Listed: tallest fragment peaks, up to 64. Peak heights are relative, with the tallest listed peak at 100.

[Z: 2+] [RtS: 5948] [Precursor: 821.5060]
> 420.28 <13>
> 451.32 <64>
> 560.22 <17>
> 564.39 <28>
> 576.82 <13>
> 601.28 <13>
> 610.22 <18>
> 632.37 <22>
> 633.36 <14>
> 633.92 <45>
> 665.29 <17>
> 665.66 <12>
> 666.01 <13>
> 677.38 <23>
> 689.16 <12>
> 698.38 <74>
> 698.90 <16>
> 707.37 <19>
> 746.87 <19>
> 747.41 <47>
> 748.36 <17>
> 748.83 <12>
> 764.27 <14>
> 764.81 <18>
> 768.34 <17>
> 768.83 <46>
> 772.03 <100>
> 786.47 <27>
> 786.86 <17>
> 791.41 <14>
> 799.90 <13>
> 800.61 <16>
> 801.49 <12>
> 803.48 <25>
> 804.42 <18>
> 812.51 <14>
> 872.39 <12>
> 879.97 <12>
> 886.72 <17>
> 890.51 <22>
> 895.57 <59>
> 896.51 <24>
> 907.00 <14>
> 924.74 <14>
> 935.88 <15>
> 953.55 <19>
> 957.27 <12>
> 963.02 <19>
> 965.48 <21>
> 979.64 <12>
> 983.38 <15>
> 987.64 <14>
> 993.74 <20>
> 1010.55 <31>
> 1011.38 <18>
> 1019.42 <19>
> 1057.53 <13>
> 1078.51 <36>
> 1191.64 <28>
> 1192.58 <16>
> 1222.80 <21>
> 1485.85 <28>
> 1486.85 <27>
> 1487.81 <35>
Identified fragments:
* 420.28 = b1
* 451.32 = y1
* 564.39 = y2
* 632.37 = b3
* 677.38 = y3
* 747.41 = b4
* 748.36 = b4 13C
* 812.51 = parent-H2O++
* 895.57 = y5
* 896.51 = y5 13C
* 965.48 = b6
* 1010.55 = y6
* 1011.38 = y6 13C
* 1078.51 = b7
* 1191.64 = b8
* 1192.58 = b8 13C
* 1222.80 = y8
Peptide candidates: {"(tmtpro)-DLVDAFLLK(tmtpro)": "99%"}
Mods: a TMTpro tag on the N-terminus and a TMTpro tag on K9
Formula: C65[13C]14H130N12[15N]4O20
Theoretical neutral mass: 1640.9998 Da
Precursor error: -1.5 ppm
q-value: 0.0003
Protein: Cytochrome P450 2S1 (CYP2S1, Q96SQ9)
Protein's organism: Homo sapiens
Precursor neutral mass: 1640.997 Da
Order not shown by the fragments: L2-V3, A5-F6

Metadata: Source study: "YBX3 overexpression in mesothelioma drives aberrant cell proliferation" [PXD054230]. In terms of species, the sample is from Homo sapiens. Experimental condition: material: cultured cells; mixed conditions: mesothelioma patient-derived cell lines 7T, 8T, 13T and healthy primary control cells. The proteins were cleaved with trypsin. Acquisition: CID on Orbitrap Fusion Lumos. Fragment masses are of low resolution, good to about 0.5 m/z.